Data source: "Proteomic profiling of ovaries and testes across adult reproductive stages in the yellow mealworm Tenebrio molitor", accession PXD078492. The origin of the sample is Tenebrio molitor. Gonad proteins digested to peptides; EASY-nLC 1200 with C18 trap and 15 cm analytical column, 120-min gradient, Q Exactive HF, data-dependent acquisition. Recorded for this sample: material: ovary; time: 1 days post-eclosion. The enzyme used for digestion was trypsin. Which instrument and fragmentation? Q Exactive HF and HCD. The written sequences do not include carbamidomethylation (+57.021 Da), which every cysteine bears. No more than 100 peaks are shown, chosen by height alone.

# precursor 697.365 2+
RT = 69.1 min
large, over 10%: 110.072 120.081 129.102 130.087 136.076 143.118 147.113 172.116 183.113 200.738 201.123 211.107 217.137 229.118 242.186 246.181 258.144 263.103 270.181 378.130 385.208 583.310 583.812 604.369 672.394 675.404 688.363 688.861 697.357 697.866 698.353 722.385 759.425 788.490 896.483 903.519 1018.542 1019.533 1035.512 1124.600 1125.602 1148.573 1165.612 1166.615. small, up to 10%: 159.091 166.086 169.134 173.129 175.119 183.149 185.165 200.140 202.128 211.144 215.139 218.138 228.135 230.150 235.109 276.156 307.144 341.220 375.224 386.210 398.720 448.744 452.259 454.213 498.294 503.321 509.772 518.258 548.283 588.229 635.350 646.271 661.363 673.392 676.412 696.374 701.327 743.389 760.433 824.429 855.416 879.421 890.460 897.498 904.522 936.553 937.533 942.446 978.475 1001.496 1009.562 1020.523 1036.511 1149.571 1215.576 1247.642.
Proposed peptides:
1. EVFDDLATKVEK, confident, 99%
Modified residues: none
Calculated mass: 1392.7137 Da
Share of listed intensity explained: 47%
Cleavages seen: 10 of 11
Protein's organism: Tenebrio molitor
Observed mass: 1392.715 Da
Interpreted peaks:
F immonium 120.081
y1-H2O 129.102
y1-NH3 130.087
y1 147.113
a2 201.123
a2+i 202.128
b2-H2O 211.107
b2 229.118
y2-H2O 258.144
y2 276.156
y3 375.224
int(FDD) 378.130
y8(2+) 452.259
y4 503.321
y9(2+) 509.772
y10(2+) 583.310
y10(2+)+i 583.812
b5-H2O 588.229
y5 604.369
y6 675.404
y6+i 676.412
parent-H2O(2+) 688.363
parent-H2O(2+)+i 688.861
y7 788.490
y8 903.519
y8+i 904.522
b9-H2O 1001.496
y9 1018.542
y10-NH3 1148.573
y10-NH3+i 1149.571
y10 1165.612
y10+i 1166.615
y11-NH3 1247.642